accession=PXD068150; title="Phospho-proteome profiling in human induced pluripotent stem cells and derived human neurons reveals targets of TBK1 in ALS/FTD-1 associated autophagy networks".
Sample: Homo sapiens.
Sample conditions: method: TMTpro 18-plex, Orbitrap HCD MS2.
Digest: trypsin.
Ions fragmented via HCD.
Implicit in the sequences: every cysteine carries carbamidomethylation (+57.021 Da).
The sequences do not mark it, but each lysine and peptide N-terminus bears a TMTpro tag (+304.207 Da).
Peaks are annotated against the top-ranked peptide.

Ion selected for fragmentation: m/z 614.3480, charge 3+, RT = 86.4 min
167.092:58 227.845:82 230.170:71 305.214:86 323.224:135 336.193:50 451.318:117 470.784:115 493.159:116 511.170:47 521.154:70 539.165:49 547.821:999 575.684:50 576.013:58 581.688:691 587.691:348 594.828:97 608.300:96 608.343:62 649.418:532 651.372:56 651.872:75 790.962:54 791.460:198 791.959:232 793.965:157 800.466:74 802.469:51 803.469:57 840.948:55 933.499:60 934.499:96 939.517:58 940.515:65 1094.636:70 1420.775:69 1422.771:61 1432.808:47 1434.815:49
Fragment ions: 451.318 is y1 +K, 649.418 is y3 +PT, 336.193 is b3^2+ +QTH, 470.784 is b5^2+ +LR, 1094.636 is b7-98, 547.821 is b7-98^2+, 581.688 is precursor-98^3+, 608.343 is precursor-18^3+, 305.214 is tag ion
Sequences that fit:
1. QTHLRAT[Phospho]PTK (90%)
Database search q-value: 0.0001 | Protein match: Zinc finger protein 574 (ZNF574, Q6ZN55) | Residues: 146-155